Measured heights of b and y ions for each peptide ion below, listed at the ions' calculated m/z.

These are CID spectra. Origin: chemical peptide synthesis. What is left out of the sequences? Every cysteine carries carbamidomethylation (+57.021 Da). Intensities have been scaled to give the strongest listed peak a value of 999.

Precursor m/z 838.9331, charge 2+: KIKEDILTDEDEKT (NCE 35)
- {242.186, 7} [b2+]
- {248.160, 19} [y2+]
- {370.281, 38} [b3+]
- {377.203, 97} [y3+]
- {419.177, 1} [y7++]
- {471.287, 13} [b8++]
- {492.230, 42} [y4+]
- {499.324, 23} [b4+]
- {528.800, 3} [b9++]
- {589.775, 7} [y10++]
- {593.322, 9} [b10++]
- {614.351, 143} [b5+]
- {621.273, 175} [y5+]
- {650.835, 55} [b11++]
- {654.296, 1} [y11++]
- {715.357, 115} [b12++]
- {718.344, 275} [y12++]
- {727.435, 199} [b6+]
- {736.300, 128} [y6+]
- {774.886, 167} [y13++]
- {779.404, 999} [b13++]
- {840.519, 20} [b7+]
- {941.567, 144} [b8+]
- {950.431, 194} [y8+]
- {1056.594, 307} [b9+]
- {1063.515, 200} [y9+]
- {1178.542, 121} [y10+]
- {1185.636, 129} [b10+]
- {1300.663, 404} [b11+]
- {1307.585, 126} [y11+]
- {1429.706, 257} [b12+]
- {1435.680, 91} [y12+]
- {1548.764, 26} [y13+]

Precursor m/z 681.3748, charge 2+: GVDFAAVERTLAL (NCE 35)
- {203.139, 34} [y2+]
- {272.124, 8} [b3+]
- {316.223, 16} [y3+]
- {401.245, 1} [y7++]
- {417.271, 19} [y4+]
- {419.193, 6} [b4+]
- {436.764, 1} [y8++]
- {472.282, 4} [y9++]
- {473.243, 15} [b9++]
- {490.230, 25} [b5+]
- {523.767, 56} [b10++]
- {545.816, 10} [y10++]
- {561.267, 45} [b6+]
- {573.372, 65} [y5+]
- {580.309, 306} [b11++]
- {603.330, 14} [y11++]
- {615.828, 999} [b12++]
- {660.335, 65} [b7+]
- {702.414, 112} [y6+]
- {789.378, 52} [b8+]
- {801.483, 68} [y7+]
- {872.520, 71} [y8+]
- {943.557, 22} [y9+]
- {945.479, 68} [b9+]
- {1046.526, 107} [b10+]
- {1090.625, 5} [y10+]
- {1159.611, 274} [b11+]
- {1205.652, 3} [y11+]
- {1230.648, 18} [b12+]

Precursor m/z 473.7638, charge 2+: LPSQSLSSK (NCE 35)
- {147.113, 5} [y1+]
- {211.144, 73} [b2+]
- {234.145, 9} [y2+]
- {261.150, 1} [y5++]
- {298.176, 9} [b3+]
- {321.177, 28} [y3+]
- {368.695, 39} [y7++]
- {417.222, 999} [y8++]
- {426.235, 13} [b4+]
- {434.261, 13} [y4+]
- {513.267, 7} [b5+]
- {521.293, 64} [y5+]
- {626.351, 9} [b6+]
- {649.352, 32} [y6+]
- {713.383, 4} [b7+]
- {736.384, 260} [y7+]
- {800.415, 7} [b8+]
- {833.436, 116} [y8+]

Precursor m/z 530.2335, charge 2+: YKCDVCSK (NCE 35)
- {234.145, 37} [y2+]
- {247.126, 71} [y4++]
- {284.115, 10} [b4++]
- {292.166, 210} [b2+]
- {304.639, 13} [y5++]
- {333.649, 20} [b5++]
- {394.175, 79} [y3+]
- {413.665, 33} [b6++]
- {448.702, 249} [y7++]
- {452.196, 161} [b3+]
- {457.181, 76} [b7++]
- {493.244, 227} [y4+]
- {567.223, 89} [b4+]
- {608.271, 179} [y5+]
- {666.292, 48} [b5+]
- {768.302, 999} [y6+]
- {826.322, 39} [b6+]
- {896.396, 23} [y7+]
- {913.354, 75} [b7+]

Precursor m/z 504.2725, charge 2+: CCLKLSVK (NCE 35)
- {147.113, 122} [y1+]
- {246.181, 185} [y2+]
- {321.069, 460} [b2+]
- {333.213, 398} [y3+]
- {338.169, 10} [b5++]
- {344.242, 48} [y6++]
- {381.685, 32} [b6++]
- {424.257, 258} [y7++]
- {431.220, 96} [b7++]
- {434.153, 418} [b3+]
- {446.297, 661} [y4+]
- {562.248, 120} [b4+]
- {574.392, 496} [y5+]
- {675.332, 226} [b5+]
- {687.476, 999} [y6+]
- {762.364, 237} [b6+]
- {847.507, 57} [y7+]
- {861.432, 728} [b7+]

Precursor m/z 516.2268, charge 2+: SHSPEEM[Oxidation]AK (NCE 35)
- {147.113, 6} [y1+]
- {218.150, 6} [y2+]
- {225.098, 679} [b2+]
- {247.618, 2} [y4++]
- {312.130, 296} [b3+]
- {312.139, 296} [y5++]
- {360.665, 4} [y6++]
- {365.185, 33} [y3+]
- {404.181, 7} [y7++]
- {407.655, 8} [b7++]
- {443.174, 2} [b8++]
- {472.711, 64} [y8++]
- {494.228, 61} [y4+]
- {538.226, 17} [b5+]
- {623.271, 22} [y5+]
- {667.268, 23} [b6+]
- {720.323, 906} [y6+]
- {807.355, 999} [y7+]
- {814.304, 16} [b7+]
- {885.341, 30} [b8+]

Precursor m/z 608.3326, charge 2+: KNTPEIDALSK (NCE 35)
- {234.145, 108} [y2+]
- {243.145, 87} [b2+]
- {323.692, 1} [y6++]
- {344.193, 94} [b3+]
- {347.229, 24} [y3+]
- {418.266, 410} [y4+]
- {435.222, 3} [b8++]
- {436.740, 73} [y8++]
- {487.264, 30} [y9++]
- {491.764, 49} [b9++]
- {533.293, 105} [y5+]
- {535.280, 204} [b10++]
- {544.285, 8} [y10++]
- {570.288, 39} [b5+]
- {646.377, 84} [y6+]
- {683.372, 41} [b6+]
- {775.420, 45} [y7+]
- {798.399, 324} [b7+]
- {869.436, 56} [b8+]
- {872.472, 886} [y8+]
- {973.520, 438} [y9+]
- {982.520, 212} [b9+]
- {1069.552, 186} [b10+]
- {1087.563, 999} [y10+]

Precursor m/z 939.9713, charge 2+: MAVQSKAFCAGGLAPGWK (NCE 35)
- {302.153, 31} [b3+]
- {333.192, 47} [y2+]
- {390.214, 52} [y3+]
- {430.212, 62} [b4+]
- {487.266, 850} [y4+]
- {508.753, 18} [y10++]
- {512.241, 11} [b9++]
- {517.244, 74} [b5+]
- {558.303, 178} [y5+]
- {582.287, 32} [y11++]
- {617.805, 10} [y12++]
- {645.339, 83} [b6+]
- {661.323, 37} [b13++]
- {671.388, 37} [y6+]
- {681.853, 120} [y13++]
- {716.376, 203} [b7+]
- {725.369, 174} [y14++]
- {728.409, 165} [y7+]
- {745.368, 22} [b15++]
- {773.879, 63} [b16++]
- {785.430, 289} [y8+]
- {789.398, 144} [y15++]
- {838.932, 295} [y16++]
- {856.468, 262} [y9+]
- {863.444, 242} [b8+]
- {866.919, 208} [b17++]
- {874.451, 87} [y17++]
- {1016.498, 470} [y10+]
- {1023.475, 88} [b9+]
- {1094.512, 178} [b10+]
- {1151.534, 76} [b11+]
- {1163.567, 507} [y11+]
- {1208.555, 63} [b12+]
- {1234.604, 845} [y12+]
- {1321.639, 234} [b13+]
- {1362.699, 167} [y13+]
- {1392.676, 999} [b14+]
- {1449.731, 244} [y14+]
- {1546.750, 66} [b16+]
- {1577.789, 54} [y15+]
- {1676.858, 21} [y16+]
- {1732.830, 67} [b17+]
- {1747.895, 4} [y17+]

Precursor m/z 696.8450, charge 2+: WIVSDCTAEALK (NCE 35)
- {260.197, 25} [y2+]
- {300.171, 332} [b2+]
- {331.234, 41} [y3+]
- {399.239, 119} [b3+]
- {454.213, 9} [y8++]
- {460.277, 77} [y4+]
- {486.271, 59} [b4+]
- {531.314, 68} [y5+]
- {547.263, 94} [y10++]
- {601.298, 62} [b5+]
- {603.805, 24} [y11++]
- {632.361, 139} [y6+]
- {761.329, 22} [b6+]
- {792.392, 128} [y7+]
- {862.376, 27} [b7+]
- {907.419, 118} [y8+]
- {933.413, 22} [b8+]
- {994.451, 609} [y9+]
- {1062.456, 21} [b9+]
- {1093.519, 999} [y10+]
- {1133.493, 19} [b10+]
- {1206.604, 27} [y11+]
- {1246.577, 79} [b11+]

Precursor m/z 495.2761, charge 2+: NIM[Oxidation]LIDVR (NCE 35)
- {175.119, 80} [y1+]
- {228.134, 164} [b2+]
- {274.187, 678} [y2+]
- {308.195, 2} [y5++]
- {375.170, 250} [b3+]
- {381.713, 138} [y6++]
- {389.214, 273} [y3+]
- {438.255, 175} [y7++]
- {488.254, 148} [b4+]
- {502.298, 138} [y4+]
- {601.338, 230} [b5+]
- {615.382, 320} [y5+]
- {716.365, 324} [b6+]
- {762.418, 999} [y6+]
- {815.433, 75} [b7+]
- {875.502, 3} [y7+]

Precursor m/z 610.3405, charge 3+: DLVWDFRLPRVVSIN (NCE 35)
- {229.118, 35} [b2+]
- {246.145, 3} [y2+]
- {328.187, 31} [b3+]
- {333.177, 3} [y3+]
- {392.737, 1} [y7++]
- {432.245, 1} [y4+]
- {449.279, 1} [y8++]
- {466.735, 5} [b7++]
- {514.266, 6} [b4+]
- {523.277, 9} [b8++]
- {527.330, 3} [y9++]
- {531.314, 1} [y5+]
- {571.803, 1} [b9++]
- {600.864, 10} [y10++]
- {629.293, 3} [b5+]
- {649.854, 14} [b10++]
- {658.378, 25} [y11++]
- {687.415, 1} [y6+]
- {699.388, 5} [b11++]
- {748.922, 60} [b12++]
- {751.417, 218} [y12++]
- {776.361, 1} [b6+]
- {784.468, 7} [y7+]
- {792.438, 192} [b13++]
- {800.952, 163} [y13++]
- {848.980, 999} [b14++]
- {897.552, 2} [y8+]
- {932.462, 1} [b7+]
- {1045.547, 2} [b8+]

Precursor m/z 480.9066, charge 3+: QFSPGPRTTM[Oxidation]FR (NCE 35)
- {175.119, 15} [y1+]
- {235.115, 12} [y3++]
- {276.134, 32} [b2+]
- {322.187, 49} [y2+]
- {336.163, 4} [y5++]
- {363.166, 14} [b3+]
- {414.213, 17} [y6++]
- {436.225, 21} [b8++]
- {462.740, 93} [y7++]
- {469.223, 999} [y3+]
- {486.749, 1} [b9++]
- {491.250, 185} [y8++]
- {539.777, 416} [y9++]
- {560.266, 56} [b10++]
- {570.270, 26} [y4+]
- {583.293, 291} [y10++]
- {614.293, 12} [b6+]
- {656.827, 43} [y11++]
- {671.318, 12} [y5+]
- {770.394, 17} [b7+]
- {871.442, 2} [b8+]
- {981.493, 2} [y8+]

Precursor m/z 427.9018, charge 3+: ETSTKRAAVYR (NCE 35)
- {175.119, 83} [y1+]
- {219.129, 12} [y3++]
- {231.098, 63} [b2+]
- {274.140, 13} [b5++]
- {290.166, 13} [y5++]
- {338.182, 127} [y2+]
- {352.190, 72} [b6++]
- {368.217, 324} [y6++]
- {419.177, 48} [b4+]
- {432.264, 512} [y7++]
- {437.251, 189} [y3+]
- {472.762, 15} [b9++]
- {482.788, 274} [y8++]
- {508.288, 239} [y4+]
- {526.304, 999} [y9++]
- {547.272, 15} [b5+]
- {554.293, 128} [b10++]
- {576.828, 168} [y10++]
- {579.325, 143} [y5+]
- {703.373, 3} [b6+]
- {735.426, 2} [y6+]
- {774.410, 6} [b7+]

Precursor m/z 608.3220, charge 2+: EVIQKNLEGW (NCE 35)
- {205.097, 288} [y1+]
- {229.118, 177} [b2+]
- {262.119, 888} [y2+]
- {342.202, 112} [b3+]
- {391.161, 230} [y3+]
- {413.245, 3} [b7++]
- {437.725, 204} [y7++]
- {470.261, 113} [b4+]
- {477.766, 19} [b8++]
- {494.267, 999} [y8++]
- {504.245, 97} [y4+]
- {506.277, 40} [b9++]
- {543.801, 23} [y9++]
- {598.356, 94} [b5+]
- {618.288, 137} [y5+]
- {712.399, 42} [b6+]
- {746.383, 865} [y6+]
- {825.483, 257} [b7+]
- {874.442, 670} [y7+]
- {954.525, 743} [b8+]
- {987.526, 413} [y8+]
- {1011.547, 269} [b9+]
- {1086.594, 5} [y9+]